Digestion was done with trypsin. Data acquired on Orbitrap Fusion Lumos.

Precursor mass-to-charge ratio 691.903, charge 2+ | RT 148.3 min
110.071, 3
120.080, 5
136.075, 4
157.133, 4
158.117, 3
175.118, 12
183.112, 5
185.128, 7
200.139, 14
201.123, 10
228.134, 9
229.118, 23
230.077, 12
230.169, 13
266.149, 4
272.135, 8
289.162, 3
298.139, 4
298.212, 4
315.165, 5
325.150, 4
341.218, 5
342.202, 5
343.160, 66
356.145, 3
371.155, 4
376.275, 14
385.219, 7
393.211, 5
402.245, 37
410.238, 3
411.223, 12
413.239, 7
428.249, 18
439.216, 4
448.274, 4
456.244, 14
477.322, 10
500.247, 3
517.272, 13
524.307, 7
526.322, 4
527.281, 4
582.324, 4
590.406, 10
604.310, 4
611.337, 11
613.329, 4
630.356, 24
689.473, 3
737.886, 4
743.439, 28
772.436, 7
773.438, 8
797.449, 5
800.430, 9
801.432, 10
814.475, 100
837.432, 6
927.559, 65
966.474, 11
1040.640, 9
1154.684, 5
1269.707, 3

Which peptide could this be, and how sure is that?
LDNLIAILDINR - confident

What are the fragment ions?
175.12 (y1 +R), 289.16 (y2 +N), 402.25 (y3 +I), 517.27 (y4 +D), 630.36 (y5 +L), 743.44 (y6 +I), 814.48 (y7 +A), 927.56 (y8 +I), 1040.64 (y9 +L), 1154.68 (y10 +N), 1269.71 (y11 +D), 229.12 (b2 +LD), 343.16 (b3 +N), 456.24 (b4 +L), 272.14 (y2-NH3), 385.22 (y3-NH3), 500.25 (y4-NH3), 613.33 (y5-NH3), 797.45 (y7-NH3), 325.15 (b3-H2O), 439.22 (b4-NH3), 201.12 (a2), 315.17 (a3), 428.25 (a4), 157.13 (IA-CO internal), 185.13 (IA internal), 200.14 (NL-CO internal), 228.13 (NL internal), 230.08 (DN internal), 298.21 (LIA internal), 341.22 (NLI internal), 342.20 (ILD internal), 413.24 (AILD internal)

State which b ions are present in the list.
b2, b3 and b4.

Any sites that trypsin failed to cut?
None present.